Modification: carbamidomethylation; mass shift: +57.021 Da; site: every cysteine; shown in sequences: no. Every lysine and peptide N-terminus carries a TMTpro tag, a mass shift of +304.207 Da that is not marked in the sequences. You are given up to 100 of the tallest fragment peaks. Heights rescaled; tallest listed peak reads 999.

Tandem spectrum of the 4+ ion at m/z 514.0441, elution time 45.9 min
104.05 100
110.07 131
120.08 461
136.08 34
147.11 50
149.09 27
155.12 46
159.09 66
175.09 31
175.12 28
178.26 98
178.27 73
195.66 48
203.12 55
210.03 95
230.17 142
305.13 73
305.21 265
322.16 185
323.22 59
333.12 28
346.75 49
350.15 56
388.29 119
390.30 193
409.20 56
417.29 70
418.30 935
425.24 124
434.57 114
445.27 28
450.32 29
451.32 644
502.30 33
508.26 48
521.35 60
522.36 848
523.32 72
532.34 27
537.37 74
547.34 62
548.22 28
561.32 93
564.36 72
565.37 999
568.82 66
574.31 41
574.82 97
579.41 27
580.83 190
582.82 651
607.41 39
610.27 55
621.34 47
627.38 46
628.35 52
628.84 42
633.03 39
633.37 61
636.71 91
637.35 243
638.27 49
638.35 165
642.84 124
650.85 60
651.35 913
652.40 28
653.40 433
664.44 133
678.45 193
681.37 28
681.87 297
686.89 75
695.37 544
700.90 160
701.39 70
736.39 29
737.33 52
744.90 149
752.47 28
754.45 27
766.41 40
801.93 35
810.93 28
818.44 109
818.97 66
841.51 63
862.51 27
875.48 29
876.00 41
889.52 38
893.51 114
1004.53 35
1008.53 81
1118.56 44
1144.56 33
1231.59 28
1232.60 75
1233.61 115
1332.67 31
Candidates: {"IFVNDDRHVMAK": "99%"}
Chemical formula: C79[13C]14H151N21[15N]4O24S | Theoretical neutral mass: 2052.1436 Da | Error: +1.8 ppm | Intensity explained: 66% | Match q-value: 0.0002 | Organism: Mus musculus | Residues whose order the peaks leave open: none
Marked peaks:
| m/z | ion |
|---|---|
| 451.32 | y(1) |
| 522.36 | y(2) |
| 653.40 | y(3) |
| 752.47 | y(4) |
| 889.52 | y(5) |
| 445.27 | y(5)++ |
| 523.32 | y(6)++ |
| 580.83 | y(7)++ |
| 638.35 | y(8)++ |
| 695.37 | y(9)++ |
| 744.90 | y(10)++ |
| 818.44 | y(11)++ |
| 418.30 | b(1) |
| 565.37 | b(2) |
| 664.44 | b(3) |
| 893.51 | b(5) |
| 1008.53 | b(6) |
| 582.82 | b(7)++ |
| 651.35 | b(8)++ |
| 434.57 | b(8)+++ |
| 766.41 | b(10)++ |
| 801.93 | b(11)++ |
| 736.39 | y(10)-NH3++ |
| 574.31 | b(7)-NH3++ |
| 642.84 | b(8)-NH3++ |
| 390.30 | a(1) |
| 537.37 | a(2) |
| 409.20 | internal-DRH |
| 508.26 | internal-DRHV |
| 104.05 | immonium M |
| 110.07 | immonium H |
| 120.08 | immonium F |
| 305.21 | tag ion |

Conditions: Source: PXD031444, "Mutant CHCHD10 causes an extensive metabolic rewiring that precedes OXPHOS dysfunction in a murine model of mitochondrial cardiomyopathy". Biological source: Mus musculus. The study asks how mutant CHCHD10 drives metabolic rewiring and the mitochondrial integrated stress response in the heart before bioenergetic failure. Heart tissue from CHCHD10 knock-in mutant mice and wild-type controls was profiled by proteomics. Sample conditions: material: heart. Protein digestion was performed with trypsin. Note that the data were acquired on Orbitrap Fusion Lumos with HCD fragmentation.